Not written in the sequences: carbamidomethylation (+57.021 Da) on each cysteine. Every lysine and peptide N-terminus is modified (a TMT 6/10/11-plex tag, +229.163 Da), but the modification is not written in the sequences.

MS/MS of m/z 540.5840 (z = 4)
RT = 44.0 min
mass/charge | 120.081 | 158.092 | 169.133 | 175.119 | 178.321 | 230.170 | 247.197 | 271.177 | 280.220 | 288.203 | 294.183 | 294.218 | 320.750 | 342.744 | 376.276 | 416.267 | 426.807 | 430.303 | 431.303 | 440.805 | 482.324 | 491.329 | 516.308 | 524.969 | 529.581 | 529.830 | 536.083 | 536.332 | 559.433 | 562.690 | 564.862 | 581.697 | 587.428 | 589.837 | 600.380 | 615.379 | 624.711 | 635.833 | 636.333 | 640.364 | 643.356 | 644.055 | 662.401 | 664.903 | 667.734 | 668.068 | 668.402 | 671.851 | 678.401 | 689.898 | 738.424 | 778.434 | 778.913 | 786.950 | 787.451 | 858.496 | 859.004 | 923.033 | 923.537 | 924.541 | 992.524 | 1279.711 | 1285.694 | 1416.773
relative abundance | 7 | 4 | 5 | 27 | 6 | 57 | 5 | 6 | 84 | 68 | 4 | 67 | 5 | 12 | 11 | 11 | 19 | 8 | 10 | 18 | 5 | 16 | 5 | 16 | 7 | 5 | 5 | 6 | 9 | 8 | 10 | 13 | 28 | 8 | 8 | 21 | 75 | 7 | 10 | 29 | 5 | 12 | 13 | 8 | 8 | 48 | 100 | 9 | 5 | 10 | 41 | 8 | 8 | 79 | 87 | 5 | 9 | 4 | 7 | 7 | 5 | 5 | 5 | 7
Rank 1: KPPVTFAEKGELR (99%)
Elemental formula: C91[13C]12H170N21[15N]3O25; Intensity explained: 63%; Bond coverage: 12 of 12; Protein match: Tripartite motif-containing protein 29 (TRIM29, Q14134); Measured neutral mass: 2158.307 Da; Residues the ladder does not order: none
Fragment assignments: imm(F) 120.081, y1-NH3 158.092, y1 175.119, cleaved tag 230.170, y2-NH3 271.177, y2 288.203, internal PPV 294.183, b1 2+ 294.218, b2 2+ 342.744, y5 2+ 416.267, b4 2+ 440.805, b5-H2O 2+ 482.324, b5 2+ 491.329, y7 2+ 516.308, y12 3+ 524.969, parent-H2O 4+ 536.083, parent-NH3 4+ 536.332, a1 559.433, b9 3+ 562.690, b6 2+ 564.862, b10 3+ 581.697, b1 587.428, y8 2+ 589.837, b7 2+ 600.380, b11 3+ 624.711, y9 2+ 640.364, b12 3+ 662.401, b8 2+ 664.903, y10 2+ 689.898, y11 2+ 738.424, y12-NH3 2+ 778.434, y12 2+ 786.950, y12 2+ 13C 787.451, y9 1279.711

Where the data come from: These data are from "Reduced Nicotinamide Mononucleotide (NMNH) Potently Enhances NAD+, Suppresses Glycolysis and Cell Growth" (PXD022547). Species: Homo sapiens. Sample conditions: material: cultured cells. Proteins were digested with trypsin. Peptides were fragmented with HCD and the spectra were recorded on Orbitrap Fusion Lumos.